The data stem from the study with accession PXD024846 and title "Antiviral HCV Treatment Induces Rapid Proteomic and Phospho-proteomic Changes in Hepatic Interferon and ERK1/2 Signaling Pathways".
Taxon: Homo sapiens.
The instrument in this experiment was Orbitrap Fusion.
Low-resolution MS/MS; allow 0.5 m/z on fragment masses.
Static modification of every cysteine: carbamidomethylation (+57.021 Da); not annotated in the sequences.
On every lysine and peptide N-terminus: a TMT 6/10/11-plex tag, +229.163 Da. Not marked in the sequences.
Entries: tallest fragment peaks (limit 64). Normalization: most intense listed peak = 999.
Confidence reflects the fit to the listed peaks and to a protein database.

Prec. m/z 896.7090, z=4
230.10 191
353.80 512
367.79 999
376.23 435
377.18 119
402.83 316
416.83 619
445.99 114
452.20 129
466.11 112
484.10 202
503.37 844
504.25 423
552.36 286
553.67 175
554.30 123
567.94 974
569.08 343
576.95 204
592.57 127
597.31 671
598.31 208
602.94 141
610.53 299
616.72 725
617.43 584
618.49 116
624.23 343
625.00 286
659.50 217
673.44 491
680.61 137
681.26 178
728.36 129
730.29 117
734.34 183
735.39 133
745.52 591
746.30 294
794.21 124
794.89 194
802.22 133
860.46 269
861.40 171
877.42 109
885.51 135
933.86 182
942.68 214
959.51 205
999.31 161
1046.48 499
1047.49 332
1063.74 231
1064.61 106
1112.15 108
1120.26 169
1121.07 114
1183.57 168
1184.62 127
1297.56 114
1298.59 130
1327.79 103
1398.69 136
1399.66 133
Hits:
* QGS[Phospho]LHVGDEILEINGTNVTNHSVDQLQK | almost certain
Molecular formula: C144[13C]8H250N41[15N]2O54P | Theoretical neutral mass: 3582.8085 Da | Precursor error: -0.4 ppm | Share of listed intensity explained: 71% | Backbone bonds with an ion: 19 of 27 | Source protein: 55 kDa erythrocyte membrane protein (MPP1, Q00013) | Protein positions: 108-135 | Observed mass: 3582.807 Da | Order taken from the database: Q1-H5, G15-V18, L26-Q27
What each peak is:
b5-98(2+)	367.79
y1	376.23
y1 13C	377.18
b5(2+)	416.83
b7-98(2+)	445.99
b6(2+)	466.11
b3-98	484.10
b8-98(2+)	503.37
b8(2+)	552.36
a3	554.30
b9-98(2+)	567.94
y8(2+)	592.57
b4-98	597.31
b4-98 13C	598.31
b9(2+)	616.72
y3	617.43
y3 13C	618.49
b10-98(2+)	624.23
b10(2+)	673.44
y4-17	728.36
b5-98	734.34
y4	745.52
b13-98(2+)	802.22
y5	860.46
y5 13C	861.40
y14(2+)	885.51
y15(2+)	942.68
y6	959.51
y16(2+)	999.31
y7	1046.48
y7 13C	1047.49
y17(2+)	1063.74
y18(2+)	1120.26
y8	1183.57
y8 13C	1184.62
y9	1297.56
y21(2+)	1298.59
y10	1398.69
y10 13C	1399.66